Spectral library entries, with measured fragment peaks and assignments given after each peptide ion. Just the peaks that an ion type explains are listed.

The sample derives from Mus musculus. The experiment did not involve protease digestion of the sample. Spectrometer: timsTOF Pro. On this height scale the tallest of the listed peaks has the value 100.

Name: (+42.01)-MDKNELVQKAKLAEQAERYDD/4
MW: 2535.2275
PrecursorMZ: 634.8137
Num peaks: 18
568.245 26 y_4
660.254 100 b_5
697.267 84 y_5
760.364 15 y_13-NH3++
768.882 32 y_13++
773.339 73 b_6
788.381 24 y_20+++
872.401 24 b_7
878.345 20 y_7-H2O
879.327 25 y_7-NH3
896.365 55 y_7
1025.421 26 y_8
1096.440 49 y_9
1209.533 17 y_10
1646.776 49 y_14-H2O
1647.787 74 y_14-NH3
1664.785 85 y_14
2346.103 22 y_20-NH3
Assignment confidence: 0.99